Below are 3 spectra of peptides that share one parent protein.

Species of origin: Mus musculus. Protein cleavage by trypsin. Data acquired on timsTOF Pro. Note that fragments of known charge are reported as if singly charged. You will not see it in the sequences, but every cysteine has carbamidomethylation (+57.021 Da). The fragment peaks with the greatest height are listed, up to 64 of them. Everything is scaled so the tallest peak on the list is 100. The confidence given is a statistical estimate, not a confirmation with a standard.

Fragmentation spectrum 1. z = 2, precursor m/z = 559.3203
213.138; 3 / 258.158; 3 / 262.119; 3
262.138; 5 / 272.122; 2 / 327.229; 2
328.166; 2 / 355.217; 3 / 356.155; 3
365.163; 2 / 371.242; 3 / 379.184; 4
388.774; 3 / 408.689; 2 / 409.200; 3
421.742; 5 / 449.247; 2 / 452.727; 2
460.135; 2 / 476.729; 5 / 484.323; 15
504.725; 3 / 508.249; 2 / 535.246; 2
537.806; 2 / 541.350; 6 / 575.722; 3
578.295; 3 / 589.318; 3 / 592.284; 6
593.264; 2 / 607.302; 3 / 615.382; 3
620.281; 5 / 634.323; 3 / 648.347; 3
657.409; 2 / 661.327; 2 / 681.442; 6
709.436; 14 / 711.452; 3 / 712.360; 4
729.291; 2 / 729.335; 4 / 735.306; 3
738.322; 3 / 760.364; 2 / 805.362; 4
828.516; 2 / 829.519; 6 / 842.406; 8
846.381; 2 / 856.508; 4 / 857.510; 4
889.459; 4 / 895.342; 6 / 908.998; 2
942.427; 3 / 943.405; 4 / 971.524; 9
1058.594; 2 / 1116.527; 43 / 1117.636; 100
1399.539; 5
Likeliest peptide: RTLLGPAFDK
Estimated probability: 0.99
Marked peaks:
m/z 258.158: b2
m/z 262.138: y2
m/z 355.217: b7^2
m/z 371.242: b3
m/z 409.200: y3
m/z 421.742: y8-H2O^2
m/z 484.323: b4
m/z 541.350: b5
m/z 634.323: y6
m/z 681.442: a7
m/z 709.436: b7
m/z 856.508: b8
m/z 857.510: b8 isotope
m/z 971.524: b9
m/z 1117.636: prec

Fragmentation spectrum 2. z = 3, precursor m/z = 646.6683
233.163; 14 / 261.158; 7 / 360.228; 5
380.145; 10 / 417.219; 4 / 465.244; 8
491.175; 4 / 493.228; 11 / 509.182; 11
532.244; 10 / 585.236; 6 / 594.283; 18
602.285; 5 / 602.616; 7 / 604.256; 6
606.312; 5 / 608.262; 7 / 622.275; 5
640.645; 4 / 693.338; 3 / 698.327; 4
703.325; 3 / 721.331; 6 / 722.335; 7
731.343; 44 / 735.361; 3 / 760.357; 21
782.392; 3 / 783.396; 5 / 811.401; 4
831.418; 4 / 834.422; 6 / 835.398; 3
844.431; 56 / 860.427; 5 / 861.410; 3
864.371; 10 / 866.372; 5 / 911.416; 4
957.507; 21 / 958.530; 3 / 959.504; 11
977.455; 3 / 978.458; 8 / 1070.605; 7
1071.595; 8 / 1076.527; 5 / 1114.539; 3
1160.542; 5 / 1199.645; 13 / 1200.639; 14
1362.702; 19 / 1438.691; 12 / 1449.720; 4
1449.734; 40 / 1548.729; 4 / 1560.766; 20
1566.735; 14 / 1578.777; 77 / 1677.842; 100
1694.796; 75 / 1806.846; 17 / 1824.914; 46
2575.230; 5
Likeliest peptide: IFVESYELILHEGNFK
Estimated probability: 0.99
Marked peaks:
m/z 233.163: a2
m/z 261.158: b2
m/z 360.228: b3
m/z 380.145: internal ESY
m/z 465.244: y4
m/z 493.228: internal SYEL
m/z 594.283: y5
m/z 731.343: y6
m/z 844.431: y7
m/z 957.507: y8
m/z 1070.605: y9
m/z 1199.645: y10
m/z 1200.639: y10 isotope
m/z 1362.702: y11
m/z 1449.734: y12
m/z 1560.766: y13-H2O
m/z 1578.777: y13
m/z 1677.842: y14
m/z 1824.914: y15

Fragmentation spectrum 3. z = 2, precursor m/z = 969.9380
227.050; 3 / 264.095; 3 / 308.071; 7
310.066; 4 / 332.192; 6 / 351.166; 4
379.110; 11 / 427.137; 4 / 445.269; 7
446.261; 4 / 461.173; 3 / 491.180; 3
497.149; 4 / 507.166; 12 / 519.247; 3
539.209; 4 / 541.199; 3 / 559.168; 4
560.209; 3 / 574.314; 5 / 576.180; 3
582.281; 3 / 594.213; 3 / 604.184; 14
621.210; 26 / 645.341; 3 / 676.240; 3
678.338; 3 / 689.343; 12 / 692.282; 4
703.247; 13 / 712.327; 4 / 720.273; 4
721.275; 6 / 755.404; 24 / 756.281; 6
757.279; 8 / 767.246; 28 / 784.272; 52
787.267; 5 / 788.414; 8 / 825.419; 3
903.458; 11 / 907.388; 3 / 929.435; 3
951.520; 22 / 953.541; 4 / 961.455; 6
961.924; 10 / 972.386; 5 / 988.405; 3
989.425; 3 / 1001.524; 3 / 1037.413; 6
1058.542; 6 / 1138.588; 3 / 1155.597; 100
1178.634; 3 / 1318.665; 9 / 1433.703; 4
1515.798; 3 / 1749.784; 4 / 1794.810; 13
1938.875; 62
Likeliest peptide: CM[Oxidation]AQNYPGVNVDELGQK
Estimated probability: 0.99
Marked peaks:
m/z 308.071: b2
m/z 332.192: y3
m/z 379.110: b3
m/z 445.269: y4
m/z 507.166: b4
m/z 574.314: y5
m/z 604.184: b5-NH3
m/z 621.210: b5
m/z 689.343: y6
m/z 720.273: b6-CH4SO
m/z 756.281: a6
m/z 767.246: b6-NH3
m/z 784.272: b6
m/z 788.414: y7
m/z 1001.524: y9
m/z 1037.413: b9
m/z 1058.542: y10
m/z 1155.597: y11
m/z 1318.665: y12

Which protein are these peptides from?
Mucin-2 (Muc5b, E9Q5I3).